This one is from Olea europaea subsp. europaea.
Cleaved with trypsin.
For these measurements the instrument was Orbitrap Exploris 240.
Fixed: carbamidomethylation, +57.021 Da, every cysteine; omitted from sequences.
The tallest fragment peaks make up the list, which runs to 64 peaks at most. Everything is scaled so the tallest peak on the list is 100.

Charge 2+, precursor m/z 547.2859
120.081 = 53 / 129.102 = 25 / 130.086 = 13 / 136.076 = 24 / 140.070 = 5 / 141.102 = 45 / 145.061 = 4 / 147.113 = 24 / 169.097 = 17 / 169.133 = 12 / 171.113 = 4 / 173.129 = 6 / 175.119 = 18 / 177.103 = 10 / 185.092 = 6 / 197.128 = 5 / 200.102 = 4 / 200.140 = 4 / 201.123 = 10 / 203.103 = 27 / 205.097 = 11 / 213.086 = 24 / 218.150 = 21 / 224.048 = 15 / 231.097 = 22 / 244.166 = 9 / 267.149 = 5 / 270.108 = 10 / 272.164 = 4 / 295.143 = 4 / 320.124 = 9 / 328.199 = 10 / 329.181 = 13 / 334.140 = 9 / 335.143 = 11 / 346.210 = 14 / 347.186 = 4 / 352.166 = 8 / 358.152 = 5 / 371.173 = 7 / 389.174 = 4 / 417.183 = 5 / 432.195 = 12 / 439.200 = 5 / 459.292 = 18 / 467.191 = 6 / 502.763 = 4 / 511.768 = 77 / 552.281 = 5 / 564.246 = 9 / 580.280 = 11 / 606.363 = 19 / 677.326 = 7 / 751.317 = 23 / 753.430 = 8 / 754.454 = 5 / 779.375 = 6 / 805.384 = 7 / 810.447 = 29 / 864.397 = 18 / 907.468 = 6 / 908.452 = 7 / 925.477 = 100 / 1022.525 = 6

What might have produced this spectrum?
APN[Deamidated]GFFLQAK
Confidence in the match: secure, 99%

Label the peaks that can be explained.
mz,ion
120.081,imm(F)
129.102,y1-H2O
130.086,y1-NH3
141.102,a2
147.113,y1
169.097,b2
177.103,int. GF-CO
185.092,int. PN[Deamidated]-CO
200.102,int. QA
200.140,y2-H2O
201.123,y2-NH3
205.097,int. GF
213.086,int. PN[Deamidated]
218.150,y2
267.149,int. FF-CO
270.108,int. PN[Deamidated]G
295.143,int. FF
320.124,int. N[Deamidated]GF
328.199,y3-H2O
329.181,y3-NH3
346.210,y3
352.166,int. GFF
459.292,y4
467.191,int. N[Deamidated]GFF
511.768,y9++
564.246,int. PN[Deamidated]GFF
606.363,y5
677.326,int. PN[Deamidated]GFFL
753.430,y6
810.447,y7
908.452,y8-NH3
925.477,y8
1022.525,y9